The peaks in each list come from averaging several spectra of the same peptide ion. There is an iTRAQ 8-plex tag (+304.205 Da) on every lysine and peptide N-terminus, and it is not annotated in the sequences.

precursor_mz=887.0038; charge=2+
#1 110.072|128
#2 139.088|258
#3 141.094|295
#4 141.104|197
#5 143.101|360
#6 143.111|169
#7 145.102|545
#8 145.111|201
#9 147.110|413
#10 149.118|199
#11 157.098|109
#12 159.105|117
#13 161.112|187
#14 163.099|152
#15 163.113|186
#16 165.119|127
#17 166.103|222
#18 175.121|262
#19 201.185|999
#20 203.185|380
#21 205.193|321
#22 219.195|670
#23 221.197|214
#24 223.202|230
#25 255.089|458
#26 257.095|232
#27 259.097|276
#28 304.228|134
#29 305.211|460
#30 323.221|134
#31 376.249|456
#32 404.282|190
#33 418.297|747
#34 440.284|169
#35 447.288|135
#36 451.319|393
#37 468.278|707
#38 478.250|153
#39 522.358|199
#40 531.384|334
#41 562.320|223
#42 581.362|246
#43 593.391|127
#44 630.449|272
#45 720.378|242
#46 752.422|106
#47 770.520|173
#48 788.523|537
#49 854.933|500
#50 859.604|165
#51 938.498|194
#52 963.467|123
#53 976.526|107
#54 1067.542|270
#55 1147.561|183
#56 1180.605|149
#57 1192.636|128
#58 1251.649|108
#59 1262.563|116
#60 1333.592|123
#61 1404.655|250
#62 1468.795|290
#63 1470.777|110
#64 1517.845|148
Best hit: YLGNADEIAAK
How sure: 99%
Mods: only the fixed ones; Theoretical neutral mass: 1771.9930 Da; Explained intensity: 19%; Source protein: 2,3-bisphosphoglycerate-dependent phosphoglycerate mutase (gpmA, P62707)
Ions assigned: 468.28: b1; 305.21: tag ion; 451.32: y1; 1067.54: b7; 581.36: b2; 522.36: y2; 938.50: b6; 440.28: a1; 1180.61: b8; 1192.64: y9; 593.39: y3; 1251.65: b9; 752.42: b4

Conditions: The sample under study is from Escherichia coli. The spectra were recorded with HCD fragmentation.